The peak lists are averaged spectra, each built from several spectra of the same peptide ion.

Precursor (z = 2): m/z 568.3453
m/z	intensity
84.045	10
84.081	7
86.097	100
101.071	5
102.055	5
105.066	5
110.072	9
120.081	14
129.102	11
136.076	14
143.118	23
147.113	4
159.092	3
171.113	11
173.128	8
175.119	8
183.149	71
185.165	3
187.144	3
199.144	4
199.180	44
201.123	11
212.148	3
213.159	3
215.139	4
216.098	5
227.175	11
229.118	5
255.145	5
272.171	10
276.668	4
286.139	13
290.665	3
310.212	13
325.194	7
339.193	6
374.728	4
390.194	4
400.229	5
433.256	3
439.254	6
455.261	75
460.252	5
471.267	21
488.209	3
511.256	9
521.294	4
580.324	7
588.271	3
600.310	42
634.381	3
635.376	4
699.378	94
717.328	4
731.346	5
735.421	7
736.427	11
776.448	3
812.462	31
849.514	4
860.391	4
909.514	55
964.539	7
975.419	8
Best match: LIPLVEAQPR (confident)
Modified residues: none; Explained intensity: 63%; Cleavages seen: 8 of 9; Protein: Acetolactate synthase isozyme 1 large subunit (ilvB, P08142)
Fragment annotation: 175.119 y1; 272.171 y2; 400.229 y3; 471.267 y4; 600.310 y5; 699.378 y6; 812.462 y7; 909.514 y8; 455.261 y8^2; 227.175 b2; 255.145 y2-NH3; 199.180 a2; 185.165 internal-LV-CO; 201.123 internal-VE-CO; 213.159 internal-LV; 229.118 internal-VE; 310.212 internal-PLV; 439.254 internal-PLVE; 84.045 imm. E-H2O; 86.097 imm. L/I; 101.071 imm. Q; 102.055 imm. E

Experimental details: Origin (species): Escherichia coli. How were the ions fragmented? By HCD.